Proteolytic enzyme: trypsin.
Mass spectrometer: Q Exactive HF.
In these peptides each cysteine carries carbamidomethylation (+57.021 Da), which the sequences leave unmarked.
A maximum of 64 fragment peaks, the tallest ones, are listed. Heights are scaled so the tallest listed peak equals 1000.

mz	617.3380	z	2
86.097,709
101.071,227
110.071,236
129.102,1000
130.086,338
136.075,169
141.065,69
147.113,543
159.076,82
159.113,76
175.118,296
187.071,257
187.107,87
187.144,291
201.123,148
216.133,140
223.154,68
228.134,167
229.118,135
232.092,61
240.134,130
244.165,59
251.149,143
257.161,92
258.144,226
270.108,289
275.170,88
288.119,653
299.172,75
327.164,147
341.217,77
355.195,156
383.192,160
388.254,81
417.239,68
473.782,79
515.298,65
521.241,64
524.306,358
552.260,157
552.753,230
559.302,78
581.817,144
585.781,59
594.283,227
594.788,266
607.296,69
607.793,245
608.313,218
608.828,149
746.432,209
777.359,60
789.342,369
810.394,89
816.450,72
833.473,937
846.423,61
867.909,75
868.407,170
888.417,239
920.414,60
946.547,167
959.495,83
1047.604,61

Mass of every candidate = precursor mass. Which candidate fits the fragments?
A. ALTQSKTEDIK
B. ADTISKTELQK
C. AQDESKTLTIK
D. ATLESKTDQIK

B (ADTISKTELQK).

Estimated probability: 0.99
Peak annotations: 147.113 [y(1)], 275.170 [y(2)], 388.254 [y(3)], 746.432 [y(6)], 833.473 [y(7)], 417.239 [y(7)++], 946.547 [y(8)], 473.782 [y(8)++], 1047.604 [y(9)], 524.306 [y(9)++], 581.817 [y(10)++], 187.071 [b(2)], 288.119 [b(3)], 846.423 [b(8)], 959.495 [b(9)], 129.102 [y(1)-H2O], 130.086 [y(1)-NH3], 257.161 [y(2)-H2O], 258.144 [y(2)-NH3], 816.450 [y(7)-NH3], 515.298 [y(9)-H2O++], 270.108 [b(3)-H2O], 383.192 [b(4)-H2O], 159.076 [a(2)], 608.828 [prec-NH3++], 201.123 [internal IS], 216.133 [internal SK], 86.097 [imm L/I], 101.071 [imm Q]